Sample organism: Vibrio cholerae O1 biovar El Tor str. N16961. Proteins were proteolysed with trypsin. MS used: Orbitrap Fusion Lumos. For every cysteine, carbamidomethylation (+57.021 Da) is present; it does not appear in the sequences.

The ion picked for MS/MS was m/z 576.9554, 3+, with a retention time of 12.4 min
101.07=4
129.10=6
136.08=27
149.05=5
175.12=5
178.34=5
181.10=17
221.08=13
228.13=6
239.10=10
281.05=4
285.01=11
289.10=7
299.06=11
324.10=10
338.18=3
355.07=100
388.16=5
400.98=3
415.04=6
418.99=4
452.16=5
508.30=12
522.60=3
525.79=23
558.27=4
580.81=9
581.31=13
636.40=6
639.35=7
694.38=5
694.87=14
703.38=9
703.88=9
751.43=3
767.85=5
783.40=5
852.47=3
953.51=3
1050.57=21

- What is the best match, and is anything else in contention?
  YCQVQPTTDKPVHR
Reliability: 99%

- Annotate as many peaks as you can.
  Imm-Q = 101.07, Imm-Y = 136.08, y1 = 175.12, int QV = 228.13, int CQ = 289.10, b2 = 324.10, int CQV = 388.16, b3 = 452.16, y4 = 508.30, y13^3+ = 522.60, y9^2+ = 525.79, y10-18^2+ = 580.81, y10-17^2+ = 581.31, y5 = 636.40, y11^2+ = 639.35, y12-18^2+ = 694.38, y12-17^2+ = 694.87, y12^2+ = 703.38, y12^2+ iso1 = 703.88, y6 = 751.43, y13^2+ = 783.40, y7 = 852.47, y8 = 953.51, y9 = 1050.57